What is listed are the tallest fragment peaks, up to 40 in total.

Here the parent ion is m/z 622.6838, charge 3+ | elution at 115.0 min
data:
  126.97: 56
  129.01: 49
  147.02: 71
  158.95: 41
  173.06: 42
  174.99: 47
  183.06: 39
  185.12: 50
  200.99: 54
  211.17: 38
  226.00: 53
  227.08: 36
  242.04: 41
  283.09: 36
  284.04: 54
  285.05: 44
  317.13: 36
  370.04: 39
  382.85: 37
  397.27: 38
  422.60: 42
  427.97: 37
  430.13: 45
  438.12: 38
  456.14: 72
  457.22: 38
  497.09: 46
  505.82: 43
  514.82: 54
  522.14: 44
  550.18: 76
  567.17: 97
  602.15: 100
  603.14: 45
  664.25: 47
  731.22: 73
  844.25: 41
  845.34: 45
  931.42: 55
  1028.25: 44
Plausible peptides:
* LK[Carbamyl]GPQITGPSLEGDLGLK (prob. 0.85)
Modified residues: carbamylation on K2; Formula: C82H140N22O27; Calculated mass: 1865.0258 Da; Error: +2.0 ppm; Share of listed intensity explained: 36%; Observed mass: 1865.030 Da; Residues the ladder does not order: L1-Q5, I6-G8, G13-D14, G16-L17
Fragment assignments:
- 147.02: y1
- 242.04: y2-H2O
- 284.04: b5++
- 317.13: y3
- 430.13: y4
- 514.82: y10++
- 567.17: b5
- 602.15: y6
- 603.14: y6 M+1
- 731.22: y7
- 844.25: y8
- 931.42: y9

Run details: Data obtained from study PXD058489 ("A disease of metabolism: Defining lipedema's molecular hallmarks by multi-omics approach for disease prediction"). The sample derives from Homo sapiens. Sample details: run type: fraction series; material: subcutaneous adipose tissue; fraction: gel slice 1. Enzymatic digestion was performed using trypsin. Measurements were performed with Orbitrap Fusion Lumos as the instrument. Fragment masses are of low resolution, good to about 0.5 m/z.